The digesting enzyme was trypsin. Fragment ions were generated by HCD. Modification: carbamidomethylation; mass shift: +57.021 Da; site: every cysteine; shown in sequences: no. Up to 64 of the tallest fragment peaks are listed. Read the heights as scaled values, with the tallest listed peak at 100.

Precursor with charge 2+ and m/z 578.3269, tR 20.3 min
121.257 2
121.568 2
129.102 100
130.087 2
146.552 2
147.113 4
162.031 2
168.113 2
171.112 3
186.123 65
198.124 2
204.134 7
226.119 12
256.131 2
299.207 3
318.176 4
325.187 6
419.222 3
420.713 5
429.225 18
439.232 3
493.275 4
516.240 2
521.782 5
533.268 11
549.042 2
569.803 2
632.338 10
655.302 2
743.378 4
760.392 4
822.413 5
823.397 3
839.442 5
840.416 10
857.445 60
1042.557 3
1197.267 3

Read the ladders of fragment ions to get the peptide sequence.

Precursor m/z 578.3269 at 2+ works out to 1154.639 Da neutral mass.

y series (read from the C-terminus; start 19.018, water plus a proton):
y1 147.113: +128.095 = K
y2 204.134: +57.021 = G
y3 318.176: +114.042 = N
y4 419.222: +101.046 = T
y5 533.268: +114.046 = N
y6 632.338: +99.070 = V
y7 760.392: +128.054 = Q
y8 857.445: +97.053 = P
y10 1042.557: +185.112 = a gap (could be G + K, in either order)
Gap between the last y ion and the whole peptide (MH+): 113.09 = L/I

b ladder from the N-terminus, baseline proton = 1.007:
b2 171.112: +170.105 = a gap (could be A + V, or G + L/I, in either order)
b3 299.207: +128.095 = K

b 171.112 plus y 1042.557 differs from the neutral mass plus two protons by 57.02 = G

The matched sequence, IGKPQVNTNGK, has a theoretical mass of 1154.641 Da. Caveat: nothing in these steps tells L from I.

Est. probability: 0.99
Peaks accounted for:
147.113	y1
204.134	y2
318.176	y3
419.222	y4
533.268	y5
632.338	y6
760.392	y7
857.445	y8
429.225	y8++
493.275	y9++
1042.557	y10
521.782	y10++
171.112	b2
299.207	b3
129.102	y1-H2O
130.087	y1-NH3
186.123	y2-H2O
516.240	y5-NH3
839.442	y8-H2O
840.416	y8-NH3
420.713	y8-NH3++
569.803	p-NH3++
198.124	internal PQ-CO
226.119	internal PQ
325.187	internal PQV
439.232	internal PQVN